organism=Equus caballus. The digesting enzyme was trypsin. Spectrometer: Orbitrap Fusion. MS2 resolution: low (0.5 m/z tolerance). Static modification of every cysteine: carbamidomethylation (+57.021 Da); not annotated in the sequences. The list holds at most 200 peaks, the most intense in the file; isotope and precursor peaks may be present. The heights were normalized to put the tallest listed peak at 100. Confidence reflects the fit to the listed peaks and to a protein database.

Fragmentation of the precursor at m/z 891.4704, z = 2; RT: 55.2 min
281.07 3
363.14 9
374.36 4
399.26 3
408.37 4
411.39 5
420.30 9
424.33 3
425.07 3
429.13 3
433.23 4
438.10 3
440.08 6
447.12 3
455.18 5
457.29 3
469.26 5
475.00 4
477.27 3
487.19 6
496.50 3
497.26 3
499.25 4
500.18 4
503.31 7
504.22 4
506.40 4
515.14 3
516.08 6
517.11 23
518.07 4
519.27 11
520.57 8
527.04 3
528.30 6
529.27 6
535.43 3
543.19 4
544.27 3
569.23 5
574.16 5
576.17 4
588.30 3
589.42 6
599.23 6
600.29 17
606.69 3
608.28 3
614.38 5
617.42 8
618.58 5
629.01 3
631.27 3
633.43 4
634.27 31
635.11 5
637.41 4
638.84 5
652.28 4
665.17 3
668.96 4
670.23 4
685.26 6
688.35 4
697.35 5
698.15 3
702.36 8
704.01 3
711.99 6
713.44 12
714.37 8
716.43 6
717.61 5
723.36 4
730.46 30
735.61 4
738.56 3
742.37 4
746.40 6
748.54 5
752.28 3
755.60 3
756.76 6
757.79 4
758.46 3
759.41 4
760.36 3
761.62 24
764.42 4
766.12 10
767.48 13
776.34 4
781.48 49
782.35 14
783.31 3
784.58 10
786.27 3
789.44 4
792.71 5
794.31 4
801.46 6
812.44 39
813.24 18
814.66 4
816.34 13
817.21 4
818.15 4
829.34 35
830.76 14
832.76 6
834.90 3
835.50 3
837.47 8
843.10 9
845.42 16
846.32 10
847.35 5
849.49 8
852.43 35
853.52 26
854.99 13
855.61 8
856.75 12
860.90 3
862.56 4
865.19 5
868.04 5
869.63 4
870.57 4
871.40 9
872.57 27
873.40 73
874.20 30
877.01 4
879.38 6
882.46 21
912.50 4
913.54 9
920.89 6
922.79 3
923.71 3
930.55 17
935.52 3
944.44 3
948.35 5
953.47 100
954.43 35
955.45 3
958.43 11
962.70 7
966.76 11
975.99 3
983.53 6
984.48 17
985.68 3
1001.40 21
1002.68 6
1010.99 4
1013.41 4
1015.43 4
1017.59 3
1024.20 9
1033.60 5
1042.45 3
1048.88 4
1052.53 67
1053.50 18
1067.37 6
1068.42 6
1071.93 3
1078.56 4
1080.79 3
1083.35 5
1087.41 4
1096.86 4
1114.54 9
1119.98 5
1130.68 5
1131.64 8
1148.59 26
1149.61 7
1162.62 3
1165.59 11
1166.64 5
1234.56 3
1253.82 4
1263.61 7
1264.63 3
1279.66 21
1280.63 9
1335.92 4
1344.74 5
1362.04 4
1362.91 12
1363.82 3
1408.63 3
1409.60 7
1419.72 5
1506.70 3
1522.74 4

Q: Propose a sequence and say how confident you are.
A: LFLENLVTAFDVGSEK (0.99)

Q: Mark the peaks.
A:
- y3, 363.14
- y4, 420.30
- b4, 503.31
- y5, 519.27
- b5-NH3, 600.29
- b5, 617.42
- y6, 634.27
- y6 isotope, 635.11
- a6, 702.36
- b6-NH3, 713.44
- b6, 730.46
- y14++, 761.62
- y7, 781.48
- y7 isotope, 782.35
- a7, 801.46
- b7-NH3, 812.44
- b7-NH3 isotope, 813.24
- b7, 829.34
- y8, 852.43
- p-H2O++, 882.46
- b8-H2O, 912.50
- b8-NH3, 913.54
- b8, 930.55
- y9, 953.47
- y9 isotope, 954.43
- b9-H2O, 983.53
- b9-NH3, 984.48
- y10, 1052.53
- y10 isotope, 1053.50
- b10-H2O, 1130.68
- b10-NH3, 1131.64
- b10 or y11-NH3, 1148.59
- y11, 1165.59
- y11 isotope, 1166.64
- b11, 1263.61
- b11 isotope, 1264.63
- y12, 1279.66
- y12 isotope, 1280.63
- b12-H2O, 1344.74
- b13, 1419.72
- b14, 1506.70

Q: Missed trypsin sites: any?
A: Missed sites: 0.

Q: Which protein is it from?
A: Collagen alpha-1(XIV) chain (COL14A1, A0A9L0RD15), residues 179 to 194.

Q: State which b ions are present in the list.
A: b4, b5, b6, b7, b8, b11, b13 and b14.

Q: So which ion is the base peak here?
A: The peak at m/z 953.47 comes from y9, that is, the last 9 residues (TAFDVGSEK), charge 1+.